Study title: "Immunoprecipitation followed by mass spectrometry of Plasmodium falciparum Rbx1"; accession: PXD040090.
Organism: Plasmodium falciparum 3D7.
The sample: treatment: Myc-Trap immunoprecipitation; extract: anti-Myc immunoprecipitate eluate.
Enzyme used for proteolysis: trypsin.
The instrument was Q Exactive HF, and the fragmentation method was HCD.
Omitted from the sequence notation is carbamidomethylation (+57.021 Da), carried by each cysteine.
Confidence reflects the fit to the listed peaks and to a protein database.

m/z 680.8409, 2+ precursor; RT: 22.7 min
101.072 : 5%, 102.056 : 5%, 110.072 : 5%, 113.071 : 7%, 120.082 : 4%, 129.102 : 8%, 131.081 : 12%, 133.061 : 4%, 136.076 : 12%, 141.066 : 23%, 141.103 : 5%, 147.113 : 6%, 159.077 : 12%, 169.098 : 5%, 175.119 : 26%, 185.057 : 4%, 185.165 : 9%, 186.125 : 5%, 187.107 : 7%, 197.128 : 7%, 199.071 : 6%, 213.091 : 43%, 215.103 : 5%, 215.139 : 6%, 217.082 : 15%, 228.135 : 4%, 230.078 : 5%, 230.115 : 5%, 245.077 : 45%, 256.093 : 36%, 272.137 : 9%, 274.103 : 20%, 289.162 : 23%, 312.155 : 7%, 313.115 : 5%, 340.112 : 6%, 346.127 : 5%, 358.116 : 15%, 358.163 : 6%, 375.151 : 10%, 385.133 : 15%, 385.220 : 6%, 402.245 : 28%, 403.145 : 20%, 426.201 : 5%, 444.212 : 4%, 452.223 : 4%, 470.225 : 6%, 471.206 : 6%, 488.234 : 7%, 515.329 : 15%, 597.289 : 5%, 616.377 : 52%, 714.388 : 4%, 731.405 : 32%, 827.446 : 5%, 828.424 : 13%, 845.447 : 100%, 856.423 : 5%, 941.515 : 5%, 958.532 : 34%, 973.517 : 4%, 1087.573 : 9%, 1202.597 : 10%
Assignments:
y7	845.45
y5	616.38
internal DE	245.08
b3-H2O	256.09
y8	958.53
y6	731.41
y3	402.25
y1	175.12
y2	289.16
b2-H2O	141.07
b4	403.15
b3	274.10
internal TD	217.08
y4	515.33
b4-H2O	385.13
y7-NH3	828.42
a2	131.08
b2	159.08
a4	375.15
y10	1202.60
y2-NH3	272.14
y9	1087.57
internal TI-H2O	197.13
internal TI	215.14
internal TD-H2O	199.07
y3-NH3	385.22
internal DEI	358.16
imm E	102.06
internal TDE	346.13
internal ND	230.08
internal IN	228.14
Top candidate: GTDEINDTIINR (confidence 99%)
Mass error: +3.1 ppm; Share of listed intensity explained: 72%; Backbone bonds with an ion: 10 of 11; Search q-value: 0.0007; Taxon: Plasmodium falciparum; Measured neutral mass: 1359.667 Da; Stretches of unproven order: G1-T2